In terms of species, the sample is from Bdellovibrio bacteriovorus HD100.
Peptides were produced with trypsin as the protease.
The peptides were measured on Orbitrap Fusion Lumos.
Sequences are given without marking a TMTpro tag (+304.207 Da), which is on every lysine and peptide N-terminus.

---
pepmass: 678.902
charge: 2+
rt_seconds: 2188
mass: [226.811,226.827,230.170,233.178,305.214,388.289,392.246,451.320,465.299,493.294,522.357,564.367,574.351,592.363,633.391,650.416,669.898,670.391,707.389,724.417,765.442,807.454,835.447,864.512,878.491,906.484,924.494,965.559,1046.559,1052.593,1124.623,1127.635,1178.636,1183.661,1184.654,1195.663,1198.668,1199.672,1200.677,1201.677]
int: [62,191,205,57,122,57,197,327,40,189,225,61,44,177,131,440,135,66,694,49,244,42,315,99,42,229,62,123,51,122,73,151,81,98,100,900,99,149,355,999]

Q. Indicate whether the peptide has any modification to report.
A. No, none to report.

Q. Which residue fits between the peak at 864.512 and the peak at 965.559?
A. The spacing of 101.047 matches threonine (T), whose residue mass is 101.048.

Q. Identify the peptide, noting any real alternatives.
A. STVDQAK
Posterior probability: 99%

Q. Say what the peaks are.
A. 451.320 [y1], 522.357 [y2], 650.416 [y3], 765.442 [y4], 864.512 [y5], 965.559 [y6], 392.246 [b1], 493.294 [b2], 592.363 [b3], 707.389 [b4], 835.447 [b5], 906.484 [b6], 633.391 [y3-NH3], 574.351 [b3-H2O], 465.299 [a2], 564.367 [a3], 807.454 [a5], 878.491 [a6], 669.898 [prec-H2O++], 670.391 [prec-NH3++], 305.214 [tag ion]

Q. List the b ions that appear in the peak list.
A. b1, b2, b3, b4, b5 and b6.

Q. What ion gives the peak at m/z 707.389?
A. The identity of the m/z 707.389 peak is b4: the first 4 residues (STVD), charge 1+.

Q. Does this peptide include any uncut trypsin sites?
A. No missed sites.